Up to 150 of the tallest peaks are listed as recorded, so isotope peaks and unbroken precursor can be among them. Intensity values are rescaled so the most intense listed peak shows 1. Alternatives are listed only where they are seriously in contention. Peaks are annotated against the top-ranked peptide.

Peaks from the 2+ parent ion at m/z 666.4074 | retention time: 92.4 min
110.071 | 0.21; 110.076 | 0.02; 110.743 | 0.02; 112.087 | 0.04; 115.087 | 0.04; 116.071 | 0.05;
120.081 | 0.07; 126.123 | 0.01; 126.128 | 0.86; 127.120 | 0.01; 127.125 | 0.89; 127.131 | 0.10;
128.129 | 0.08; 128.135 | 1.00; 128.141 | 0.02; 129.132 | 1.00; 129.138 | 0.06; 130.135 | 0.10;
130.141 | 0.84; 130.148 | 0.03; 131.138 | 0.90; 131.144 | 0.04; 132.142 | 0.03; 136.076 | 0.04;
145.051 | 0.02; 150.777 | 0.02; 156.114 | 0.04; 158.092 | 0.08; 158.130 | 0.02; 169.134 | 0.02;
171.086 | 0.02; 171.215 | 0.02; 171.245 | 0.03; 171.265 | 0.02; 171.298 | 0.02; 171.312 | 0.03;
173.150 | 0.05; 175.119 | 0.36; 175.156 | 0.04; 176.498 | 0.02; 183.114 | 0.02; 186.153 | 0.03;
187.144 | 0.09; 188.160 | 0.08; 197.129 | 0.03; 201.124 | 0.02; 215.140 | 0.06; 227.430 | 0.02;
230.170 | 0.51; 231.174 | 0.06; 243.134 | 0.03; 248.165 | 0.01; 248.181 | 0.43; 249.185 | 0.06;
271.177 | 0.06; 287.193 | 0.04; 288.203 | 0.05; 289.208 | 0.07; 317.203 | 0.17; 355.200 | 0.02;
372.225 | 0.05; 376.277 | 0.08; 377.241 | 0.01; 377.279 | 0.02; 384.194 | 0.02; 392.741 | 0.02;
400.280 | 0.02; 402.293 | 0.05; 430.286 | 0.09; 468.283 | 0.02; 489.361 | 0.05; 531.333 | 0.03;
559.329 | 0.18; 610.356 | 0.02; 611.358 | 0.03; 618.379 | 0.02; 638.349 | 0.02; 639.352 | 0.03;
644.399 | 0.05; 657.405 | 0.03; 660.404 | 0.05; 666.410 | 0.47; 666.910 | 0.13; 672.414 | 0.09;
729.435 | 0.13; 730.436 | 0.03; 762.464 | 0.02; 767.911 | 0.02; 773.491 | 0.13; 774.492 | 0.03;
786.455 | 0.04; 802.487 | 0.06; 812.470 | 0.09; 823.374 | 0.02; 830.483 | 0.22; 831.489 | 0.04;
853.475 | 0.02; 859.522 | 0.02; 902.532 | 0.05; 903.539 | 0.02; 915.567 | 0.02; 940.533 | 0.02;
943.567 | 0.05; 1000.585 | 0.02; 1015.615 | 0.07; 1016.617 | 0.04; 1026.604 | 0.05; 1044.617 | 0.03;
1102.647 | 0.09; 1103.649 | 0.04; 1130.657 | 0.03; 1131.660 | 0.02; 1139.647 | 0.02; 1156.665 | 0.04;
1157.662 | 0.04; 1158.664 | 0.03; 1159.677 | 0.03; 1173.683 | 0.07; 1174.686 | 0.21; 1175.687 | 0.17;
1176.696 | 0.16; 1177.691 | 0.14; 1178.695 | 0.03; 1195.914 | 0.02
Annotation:
175.119 → y1
288.203 → y2
660.404 → y6
773.491 → y7
902.532 → y8
1015.615 → y9
317.203 → b1
430.286 → b2
559.329 → b3
672.414 → b4
729.435 → b5
830.483 → b6
943.567 → b7
1044.617 → b8
158.092 → y1-NH3
271.177 → y2-NH3
372.225 → y3-NH3
812.470 → b6-H2O
1026.604 → b8-H2O
289.208 → a1
402.293 → a2
531.333 → a3
802.487 → a6
915.567 → a7
1016.617 → a8
657.405 → precursor-H2O 2+
666.410 → precursor 2+
112.087 → R-NH3 immonium
230.170 → cleaved tag
126.123 → reporter ion
126.128 → reporter ion
127.120 → reporter ion
127.125 → reporter ion
127.131 → reporter ion
128.129 → reporter ion
128.135 → reporter ion
128.141 → reporter ion
129.132 → reporter ion
129.138 → reporter ion
130.135 → reporter ion
130.141 → reporter ion
130.148 → reporter ion
131.138 → reporter ion
131.144 → reporter ion
132.142 → reporter ion isotope
231.174 → cleaved tag isotope
666.910 → precursor 2+ isotope
730.436 → b5 isotope
774.492 → y7 isotope
831.489 → b6 isotope
903.539 → y8 isotope
Peptide candidates: {"[+229.1629]-SIELGTLTIR": "99%"}
Explained intensity: 73%
Bond coverage: 9 of 9
Source protein: Intraflagellar transport protein 122 homolog (IFT122, Q9HBG6)
Measured neutral mass: 1330.800 Da

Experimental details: The sample comes from Homo sapiens. Conditions of this sample: strain: HUDEP2; material: cells; mixed conditions: wild type and HBB knockout. For digestion, trypsin was used. Spectra from LTQ Orbitrap, fragmentation method HCD.